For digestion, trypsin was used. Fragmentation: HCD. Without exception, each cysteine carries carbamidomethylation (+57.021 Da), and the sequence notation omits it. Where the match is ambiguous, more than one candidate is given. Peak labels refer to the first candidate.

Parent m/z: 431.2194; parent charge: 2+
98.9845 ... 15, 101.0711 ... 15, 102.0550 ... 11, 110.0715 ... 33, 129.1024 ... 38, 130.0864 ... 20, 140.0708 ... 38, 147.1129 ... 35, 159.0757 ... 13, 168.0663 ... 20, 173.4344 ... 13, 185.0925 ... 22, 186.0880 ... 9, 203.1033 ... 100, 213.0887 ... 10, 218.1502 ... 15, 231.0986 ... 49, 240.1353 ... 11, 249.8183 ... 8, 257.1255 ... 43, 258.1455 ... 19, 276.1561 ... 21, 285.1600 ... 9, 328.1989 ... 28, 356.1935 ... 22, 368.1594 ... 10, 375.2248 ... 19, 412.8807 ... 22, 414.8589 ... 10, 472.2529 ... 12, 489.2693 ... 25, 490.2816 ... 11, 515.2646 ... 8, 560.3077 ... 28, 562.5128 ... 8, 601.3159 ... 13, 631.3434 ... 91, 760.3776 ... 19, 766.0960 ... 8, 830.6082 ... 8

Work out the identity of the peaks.
y1 +K	147.1129
y2 +E	276.1561
y3 +V	375.2248
y4 +N	489.2693
y5 +A	560.3077
y6 +A	631.3434
y7 +E	760.3776
b2 +TE	231.0986
y1-H2O	129.1024
y1-NH3	130.0864
y2-H2O	258.1455
b2-H2O	213.0887
a2	203.1033
int AN	186.0880
int AAN	257.1255
int AANV	356.1935
imm E	102.0550

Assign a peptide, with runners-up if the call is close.
TEAANVEK
Probability: 0.99
Competing matches: none